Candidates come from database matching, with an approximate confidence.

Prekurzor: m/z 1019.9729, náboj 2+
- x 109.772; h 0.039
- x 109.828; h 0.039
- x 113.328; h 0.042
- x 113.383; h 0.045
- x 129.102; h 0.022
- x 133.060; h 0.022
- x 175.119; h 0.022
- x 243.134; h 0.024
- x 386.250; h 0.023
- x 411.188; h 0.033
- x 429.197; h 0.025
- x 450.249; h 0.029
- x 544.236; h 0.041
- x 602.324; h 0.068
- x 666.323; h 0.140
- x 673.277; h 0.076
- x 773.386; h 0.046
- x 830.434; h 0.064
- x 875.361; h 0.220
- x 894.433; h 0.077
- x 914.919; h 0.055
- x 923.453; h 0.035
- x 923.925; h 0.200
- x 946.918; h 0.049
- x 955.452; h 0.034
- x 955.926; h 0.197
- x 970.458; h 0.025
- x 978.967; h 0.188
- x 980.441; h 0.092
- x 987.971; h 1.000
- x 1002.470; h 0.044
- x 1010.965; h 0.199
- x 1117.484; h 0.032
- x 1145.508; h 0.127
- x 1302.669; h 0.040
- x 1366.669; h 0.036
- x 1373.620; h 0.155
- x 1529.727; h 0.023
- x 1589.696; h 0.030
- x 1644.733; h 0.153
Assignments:
450.249,y3
666.323,y5
894.433,y7
1366.669,y11
955.452,y15²⁺
544.236,b4
673.277,b5
1145.508,b9
1373.620,b11
1589.696,b13
946.918,b15²⁺
129.102,y1-H2O
386.250,y3-CH4SO
602.324,y5-CH4SO
830.434,y7-CH4SO
1302.669,y11-CH4SO
923.453,y15-CH4SO²⁺
987.971,precursor-CH4SO²⁺
1010.965,precursor-H2O²⁺
Suggested sequence: EREEEPLFDIDSEM(ox)RK
ID confidence: 90%
Not ruled out: none in contention
Mods: oxidation on M14 | Elemental formula: C85H135N23O33S | Intensity explained: 59% | Bonds covered: 7 of 15 | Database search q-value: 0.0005 | Protein: Titin (TTN, Q8WZ42) | Observed mass: 2037.931 Da

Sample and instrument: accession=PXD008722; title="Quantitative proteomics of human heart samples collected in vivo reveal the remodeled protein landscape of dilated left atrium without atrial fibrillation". Organism: Homo sapiens. The sample: material: right atrium biopsy; clinical group: mitral valve regurgitation; fraction: 4. Proteolysis was carried out with trypsin. Spectra from Q Exactive, fragmentation method HCD.